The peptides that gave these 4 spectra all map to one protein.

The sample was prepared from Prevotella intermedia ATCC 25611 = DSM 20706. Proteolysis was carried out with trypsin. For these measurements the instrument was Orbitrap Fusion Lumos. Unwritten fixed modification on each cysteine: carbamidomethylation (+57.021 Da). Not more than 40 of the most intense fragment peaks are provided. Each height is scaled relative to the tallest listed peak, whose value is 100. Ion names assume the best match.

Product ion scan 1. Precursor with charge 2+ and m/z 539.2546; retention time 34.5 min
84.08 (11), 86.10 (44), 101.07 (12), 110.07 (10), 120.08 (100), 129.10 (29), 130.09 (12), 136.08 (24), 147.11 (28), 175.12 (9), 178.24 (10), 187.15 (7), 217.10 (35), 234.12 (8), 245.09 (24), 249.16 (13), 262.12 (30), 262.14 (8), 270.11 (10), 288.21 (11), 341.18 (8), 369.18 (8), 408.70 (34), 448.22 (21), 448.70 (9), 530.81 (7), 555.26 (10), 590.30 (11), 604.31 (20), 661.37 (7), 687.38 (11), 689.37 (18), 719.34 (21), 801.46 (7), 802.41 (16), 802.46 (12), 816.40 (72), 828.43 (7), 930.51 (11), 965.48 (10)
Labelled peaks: imm F = 120.08 | y7 = 816.40 | y7^2+ = 408.70 | b2 = 262.12 | y1-H2O = 129.10 | y1 = 147.11 | b2-NH3 = 245.09 | y3 = 448.22 | y6 = 719.34 | y5 = 604.31 | y1-NH3 = 130.09 | imm K-NH3 = 84.08 | int(PDGVW) = 555.26 | int(PDG) = 270.11 | y2 = 262.14 | int(PDGV) = 369.18 | a2 = 234.12
Assignment: FNPDGVWDK (confidence 99%)

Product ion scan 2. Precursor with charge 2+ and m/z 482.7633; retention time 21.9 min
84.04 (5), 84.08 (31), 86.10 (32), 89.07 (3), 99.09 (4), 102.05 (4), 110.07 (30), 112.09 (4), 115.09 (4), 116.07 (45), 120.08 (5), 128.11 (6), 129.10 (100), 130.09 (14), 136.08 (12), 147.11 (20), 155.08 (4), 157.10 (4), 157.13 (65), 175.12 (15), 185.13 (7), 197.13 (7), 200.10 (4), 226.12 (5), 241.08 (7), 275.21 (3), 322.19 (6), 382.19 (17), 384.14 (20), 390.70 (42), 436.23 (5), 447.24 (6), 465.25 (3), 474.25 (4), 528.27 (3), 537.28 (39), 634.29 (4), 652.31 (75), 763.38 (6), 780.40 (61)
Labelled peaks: y5 = 652.31 | a2 = 157.13 | y6 = 780.40 | y6^2+ = 390.70 | y4 = 537.28 | imm L/I = 86.10 | imm K-NH3 = 84.08 | y6-NH3^2+ = 382.19 | y1 = 175.12 | b2 = 185.13 | y6-NH3 = 763.38 | y7^2+ = 447.24 | imm F = 120.08 | y3 = 436.23 | imm R-NH3 = 112.09 | parent-NH3^2+ = 474.25 | y5-H2O = 634.29
Assignment: AIKDTFNR (confidence 99%)

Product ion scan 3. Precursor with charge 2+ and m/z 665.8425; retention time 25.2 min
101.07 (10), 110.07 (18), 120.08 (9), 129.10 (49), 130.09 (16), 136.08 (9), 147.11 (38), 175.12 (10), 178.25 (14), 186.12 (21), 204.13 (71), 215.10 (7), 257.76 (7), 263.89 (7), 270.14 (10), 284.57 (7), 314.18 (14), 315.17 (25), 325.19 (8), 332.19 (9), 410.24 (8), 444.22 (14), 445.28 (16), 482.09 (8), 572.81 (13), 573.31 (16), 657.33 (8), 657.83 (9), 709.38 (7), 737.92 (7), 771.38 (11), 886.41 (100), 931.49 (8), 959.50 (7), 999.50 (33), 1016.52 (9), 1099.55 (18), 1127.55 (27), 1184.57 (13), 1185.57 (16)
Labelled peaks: b8 = 886.41 | y2 = 204.13 | y1-H2O = 129.10 | y1 = 147.11 | b9 = 999.50 | b10 = 1127.55 | y3-NH3 = 315.17 | y2-H2O = 186.12 | a10 = 1099.55 | b11 iso1 = 1185.57 | y10^2+ iso1 = 573.31 | y4 = 445.28 | y1-NH3 = 130.09 | y3-H2O = 314.18 | b4 = 444.22 | y10^2+ = 572.81 | b11 = 1184.57 | b7 = 771.38 | imm Q = 101.07 | y3 = 332.19 | parent-NH3^2+ iso1 = 657.83 | parent-NH3^2+ = 657.33 | int(VD) = 215.10
Assignment: GETRPMVDLQGK (confidence 99%)

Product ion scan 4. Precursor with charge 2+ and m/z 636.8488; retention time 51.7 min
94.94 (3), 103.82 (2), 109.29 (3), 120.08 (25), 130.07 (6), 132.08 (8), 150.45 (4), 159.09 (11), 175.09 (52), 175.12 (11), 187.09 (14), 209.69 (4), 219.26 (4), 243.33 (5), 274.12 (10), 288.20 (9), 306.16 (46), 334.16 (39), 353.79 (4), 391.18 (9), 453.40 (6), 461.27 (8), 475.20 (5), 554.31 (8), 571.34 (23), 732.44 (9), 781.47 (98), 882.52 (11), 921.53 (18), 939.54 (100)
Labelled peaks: y8 = 939.54 | y6 = 781.47 | a2 = 306.16 | b2 = 334.16 | imm F = 120.08 | y4 = 571.34 | y8-H2O = 921.53 | imm W = 159.09 | y1 = 175.12 | y7 = 882.52 | b3 = 391.18 | y4-NH3 = 554.31 | y8-H2O^2+ = 461.27
Assignment: FWGTPLPIWR (confidence 99%)

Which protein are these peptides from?
Isoleucine--tRNA ligase (ileS, A0AAD1BKA8).

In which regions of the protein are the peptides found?
AIKDTFNR (65-72), GETRPMVDLQGK (431-442), FNPDGVWDK (479-487), FWGTPLPIWR (585-594).

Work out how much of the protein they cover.
39 of its 1255 residues (3%).